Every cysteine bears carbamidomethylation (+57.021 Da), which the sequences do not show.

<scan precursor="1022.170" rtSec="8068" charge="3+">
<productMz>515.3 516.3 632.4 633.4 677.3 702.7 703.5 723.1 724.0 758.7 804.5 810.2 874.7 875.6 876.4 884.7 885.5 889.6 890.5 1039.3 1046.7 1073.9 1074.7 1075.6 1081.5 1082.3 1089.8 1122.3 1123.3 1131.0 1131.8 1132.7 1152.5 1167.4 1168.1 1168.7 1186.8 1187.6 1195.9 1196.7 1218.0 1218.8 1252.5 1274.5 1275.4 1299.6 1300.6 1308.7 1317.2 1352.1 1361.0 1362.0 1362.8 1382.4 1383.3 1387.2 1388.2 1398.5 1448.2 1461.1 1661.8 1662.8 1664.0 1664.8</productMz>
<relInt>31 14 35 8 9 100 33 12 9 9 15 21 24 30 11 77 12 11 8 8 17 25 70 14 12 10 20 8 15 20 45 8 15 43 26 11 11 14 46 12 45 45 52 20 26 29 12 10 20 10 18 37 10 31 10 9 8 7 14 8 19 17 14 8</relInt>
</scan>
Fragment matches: 702.7 y(12)++, 1218.0 b(22)++ or y(21)++, 1167.4 y(20)++, 515.3 y(4), 1299.6 b(12)-H2O, 1275.4 b(23)++, 1073.9 y(19)++, 874.7 y(15)++, 810.2 y(14)++, 1274.5 y(22)++, 1661.8 b(15), 1662.8 b(15) 13C, 1046.7 b(19)++, 516.3 y(4) 13C, 1300.6 b(12)-H2O 13C
Likeliest peptide: AVTDMLTWAQEAESQPPVHVPFDPWGR - 0.90
PTMs: none; Monoisotopic mass: 3063.4549 Da; Source protein: Acyl-CoA dehydrogenase (B9G79_04635, A0A1Z3N603); Residues: 48-74; Neutral mass: 3063.488 Da; Residues whose order the peaks leave open: A1-M5, L6-T7, A9-A12, S14-Q15, P16-H19, V20-D23, P24-R27

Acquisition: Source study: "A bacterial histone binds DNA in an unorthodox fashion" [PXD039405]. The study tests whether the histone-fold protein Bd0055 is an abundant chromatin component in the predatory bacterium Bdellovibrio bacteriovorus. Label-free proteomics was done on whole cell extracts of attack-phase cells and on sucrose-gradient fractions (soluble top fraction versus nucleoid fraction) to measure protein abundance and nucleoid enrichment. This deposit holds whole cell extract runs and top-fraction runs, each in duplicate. The sample: organism: Bdellovibrio bacteriovorus; material: cells; extract: sucrose gradient top fraction (soluble cytosolic proteins); method: LTQ Orbitrap Velos, CID, 120 min stepped gradient. Proteins were digested with trypsin. The spectra were recorded with CID fragmentation. Fragment masses are of low resolution, good to about 0.5 m/z.